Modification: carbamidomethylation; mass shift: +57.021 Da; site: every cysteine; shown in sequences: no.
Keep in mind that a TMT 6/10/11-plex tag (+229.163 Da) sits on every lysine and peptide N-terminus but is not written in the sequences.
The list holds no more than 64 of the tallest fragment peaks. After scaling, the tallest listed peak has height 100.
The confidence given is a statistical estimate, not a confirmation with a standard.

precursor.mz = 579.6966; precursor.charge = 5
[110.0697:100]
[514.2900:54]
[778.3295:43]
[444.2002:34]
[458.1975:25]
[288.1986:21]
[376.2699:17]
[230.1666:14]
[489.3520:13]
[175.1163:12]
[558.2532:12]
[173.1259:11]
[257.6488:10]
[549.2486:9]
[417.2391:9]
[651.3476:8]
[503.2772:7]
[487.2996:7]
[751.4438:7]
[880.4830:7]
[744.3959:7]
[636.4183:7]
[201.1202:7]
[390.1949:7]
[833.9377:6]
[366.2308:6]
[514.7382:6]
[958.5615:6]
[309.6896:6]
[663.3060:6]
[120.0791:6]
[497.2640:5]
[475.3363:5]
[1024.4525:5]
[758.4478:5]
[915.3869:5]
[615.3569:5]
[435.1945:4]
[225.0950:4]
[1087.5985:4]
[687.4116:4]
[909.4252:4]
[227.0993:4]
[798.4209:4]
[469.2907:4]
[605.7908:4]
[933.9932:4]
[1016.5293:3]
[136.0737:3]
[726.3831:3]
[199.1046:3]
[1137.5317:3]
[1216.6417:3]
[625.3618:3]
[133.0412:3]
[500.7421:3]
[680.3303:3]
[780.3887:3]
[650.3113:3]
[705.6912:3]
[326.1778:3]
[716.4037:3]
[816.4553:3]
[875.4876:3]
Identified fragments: immonium H 110.0697 | immonium C(cam) 133.0412 | int LS-CO 173.1259 | y1+ 175.1163 | int PE-CO 199.1046 | int LS 201.1202 | int PE 227.0993 | tag ion 230.1666 | y4++ 257.6488 | y2+ 288.1986 | y5++ 326.1778 | b1+ 390.1949 | y3+ 417.2391 | b5++ 458.1975 | y4-NH3+ 497.2640 | b2+ 503.2772 | y4+ 514.2900 | b6++ 514.7382 | b7-H2O++ 549.2486 | b7++ 558.2532 | b8-H2O++ 605.7908 | b9++ 650.3113 | y5+ 651.3476 | b3+ 663.3060 | int TKLD 687.4116 | b14+++ 705.6912 | b4+ 778.3295 | y6+ 780.3887 | y11++ 798.4209 | y12++ 833.9377 | y7+ 909.4252 | b5+ 915.3869 | y14++ 933.9932 | y8+ 1024.4525 | y9+ 1137.5317
Leading candidate: CICN(deam)HLSLATKLDEEHPELR
ID confidence: 0.99
Other possibilities: none
PTMs: deamidation on N4
Elemental formula: C118[13C]8H206N32[15N]2O39S2
Precursor error: -12.6 ppm
Matched intensity: 70%
Backbone bonds with an ion: 18 of 19
Measured neutral mass: 2893.447 Da

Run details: Biological source: Mus musculus. Experimental condition: run type: fraction series; material: striatum; mixed conditions: vehicle + L-dopa and sitagliptin + L-dopa; fraction: fraction 09. Proteins were cut into peptides with trypsin. Note that the data were acquired on Orbitrap Exploris 240 with HCD fragmentation.